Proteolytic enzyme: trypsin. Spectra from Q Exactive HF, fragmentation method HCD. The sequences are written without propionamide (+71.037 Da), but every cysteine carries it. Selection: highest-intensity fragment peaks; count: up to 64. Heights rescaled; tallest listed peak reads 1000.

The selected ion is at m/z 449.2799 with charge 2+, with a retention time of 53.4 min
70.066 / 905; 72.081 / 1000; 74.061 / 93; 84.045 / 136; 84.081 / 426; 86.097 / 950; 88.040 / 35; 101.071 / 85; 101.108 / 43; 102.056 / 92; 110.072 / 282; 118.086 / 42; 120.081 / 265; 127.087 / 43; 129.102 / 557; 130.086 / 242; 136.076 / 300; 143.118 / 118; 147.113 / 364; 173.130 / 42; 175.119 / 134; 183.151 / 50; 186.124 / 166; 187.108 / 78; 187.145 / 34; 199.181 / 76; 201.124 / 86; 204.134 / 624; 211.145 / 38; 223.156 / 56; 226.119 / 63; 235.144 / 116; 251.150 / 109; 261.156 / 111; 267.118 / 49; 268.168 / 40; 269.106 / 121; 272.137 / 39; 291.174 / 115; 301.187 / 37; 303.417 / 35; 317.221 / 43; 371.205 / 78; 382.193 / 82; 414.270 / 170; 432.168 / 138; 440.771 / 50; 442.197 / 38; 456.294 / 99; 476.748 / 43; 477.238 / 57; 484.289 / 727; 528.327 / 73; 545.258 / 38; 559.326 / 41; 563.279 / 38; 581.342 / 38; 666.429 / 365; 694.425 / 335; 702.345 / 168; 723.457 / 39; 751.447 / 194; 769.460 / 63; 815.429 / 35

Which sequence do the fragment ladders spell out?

With a charge of 2+, the precursor at m/z 449.2799 amounts to 896.545 Da as a neutral molecule.

y series, read from the C-terminus, beginning at water plus a proton (19.018):
y1 147.113: +128.095 = K
y2 204.134: +57.021 = G
y3 317.221: +113.087 = L/I
y4 414.270: +97.049 = P
MH+ - last y ion: 483.28 = an unread stretch

b ladder (N-terminus first), start = proton (1.007):
b2 272.137: +271.130 = a gap consistent with D + R
b3 371.205: +99.068 = V
b4 484.289: +113.084 = L/I
b5 581.342: +97.053 = P
b6 694.425: +113.083 = L/I
b7 751.447: +57.022 = G
Going from the last b ion to the whole peptide (MH+ minus water): 128.09 = K

So far the sequence reads [271.130]VLPLGK, with masses in place of the unread parts. L is written for L/I.

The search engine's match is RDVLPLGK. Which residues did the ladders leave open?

Gap 271.130 -> RD (271.128)
Calculated mass 896.544 Da; observed 896.545 Da.

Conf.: 0.99
Matched peaks:
ion	m/z
P immonium	70.066
V immonium	72.081
K-NH3 immonium	84.081
L/I immonium	86.097
D immonium	88.040
K immonium	101.108
y1-H2O	129.102
y1-NH3	130.086
y1	147.113
int(LP-CO)	183.151
y2-H2O	186.124
y2-NH3	187.108
y2	204.134
int(LP)	211.145
int(PLG)	268.168
b2	272.137
b5^2	291.174
y3	317.221
b3	371.205
y4	414.270
precursor-NH3^2	440.771
a4	456.294
b4	484.289
b5	581.342
a6	666.429
b6	694.425
a7	723.457
b7	751.447